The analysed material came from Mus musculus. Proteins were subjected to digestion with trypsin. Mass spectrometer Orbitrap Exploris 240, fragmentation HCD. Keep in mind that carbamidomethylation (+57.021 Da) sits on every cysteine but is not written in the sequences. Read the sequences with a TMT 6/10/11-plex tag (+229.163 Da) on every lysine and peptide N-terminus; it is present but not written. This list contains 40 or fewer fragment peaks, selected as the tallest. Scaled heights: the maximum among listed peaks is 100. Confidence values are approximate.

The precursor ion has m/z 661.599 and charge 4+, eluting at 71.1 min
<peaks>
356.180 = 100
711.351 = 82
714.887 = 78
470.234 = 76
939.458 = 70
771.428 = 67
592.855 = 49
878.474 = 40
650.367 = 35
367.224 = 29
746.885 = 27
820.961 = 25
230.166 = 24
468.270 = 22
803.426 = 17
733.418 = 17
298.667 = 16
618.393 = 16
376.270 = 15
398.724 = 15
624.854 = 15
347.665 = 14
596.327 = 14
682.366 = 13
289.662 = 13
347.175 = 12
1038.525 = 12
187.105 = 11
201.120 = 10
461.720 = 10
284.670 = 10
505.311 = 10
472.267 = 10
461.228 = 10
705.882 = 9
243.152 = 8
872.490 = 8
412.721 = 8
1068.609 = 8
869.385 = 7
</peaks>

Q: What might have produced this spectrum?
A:
1) HTQDIDVIEDVM(ox)LRDLEK	99%

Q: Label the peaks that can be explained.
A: b4++ (356.18), b4 (711.35), y10-CH4SO++ (714.89), b6++ (470.23), b6 (939.46), y11-CH4SO++ (771.43), y8-CH4SO++ (592.86), y9-CH4SO++ (650.37), b1 (367.22), y10++ (746.89), cleaved tag (230.17), b2 (468.27), y11++ (803.43), y4 (733.42), b3++ (298.67), y3 (618.39), y1 (376.27), y8++ (624.85), b4-NH3++ (347.67), b3 (596.33), y9++ (682.37), b3-H2O++ (289.66), b4-H2O++ (347.18), b7 (1038.53), b6-NH3++ (461.72), y2 (505.31), b6-H2O++ (461.23), y5-NH3 (872.49), b5++ (412.72)